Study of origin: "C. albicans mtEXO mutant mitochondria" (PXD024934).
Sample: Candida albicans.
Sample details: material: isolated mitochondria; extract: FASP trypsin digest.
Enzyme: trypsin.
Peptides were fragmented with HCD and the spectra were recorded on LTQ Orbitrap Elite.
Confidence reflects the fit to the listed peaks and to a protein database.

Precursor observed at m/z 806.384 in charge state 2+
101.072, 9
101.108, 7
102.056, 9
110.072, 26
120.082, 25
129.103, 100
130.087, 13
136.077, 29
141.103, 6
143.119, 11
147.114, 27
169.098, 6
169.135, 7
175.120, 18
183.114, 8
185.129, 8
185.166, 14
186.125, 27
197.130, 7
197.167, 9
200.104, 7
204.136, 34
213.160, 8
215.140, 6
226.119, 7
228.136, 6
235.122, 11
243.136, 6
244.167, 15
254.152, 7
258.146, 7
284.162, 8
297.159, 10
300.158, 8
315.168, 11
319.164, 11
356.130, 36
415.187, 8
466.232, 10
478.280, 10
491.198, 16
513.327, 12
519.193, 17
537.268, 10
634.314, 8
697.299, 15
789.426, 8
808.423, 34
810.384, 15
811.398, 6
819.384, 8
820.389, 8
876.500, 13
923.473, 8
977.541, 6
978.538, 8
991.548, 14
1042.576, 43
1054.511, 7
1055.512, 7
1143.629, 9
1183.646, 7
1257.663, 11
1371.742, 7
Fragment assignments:
| m/z | ion |
|---|---|
| 147.114 | y1 +K |
| 204.136 | y2 +G |
| 319.164 | y3 +D |
| 466.232 | y4 +F |
| 537.268 | y5 +A |
| 697.299 | y6 +C[+57.0215] |
| 810.384 | y7 +L |
| 923.473 | y8 +L |
| 1054.511 | y9 +M |
| 186.125 | b2 +GK |
| 315.168 | b3 +E |
| 129.103 | y1-18 |
| 130.087 | y1-17 |
| 169.098 | b2-17 |
| 297.159 | b3-18 |
| 101.108 | immonium K |
| 102.056 | immonium E |
| 120.082 | immonium F |
| 1055.512 | y9+i |
Candidate: GKENEMLLC[+57.0215]AFDGK
Assignment confidence: 0.99
Other possibilities: none found
Matched intensity: 40%; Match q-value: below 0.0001; From protein: Adenylate cyclase (CYR1, A0A1D8PR83); Location: 1030-1043; Taxon: Candida albicans; Order not shown by the fragments: G1-K2, N4-E5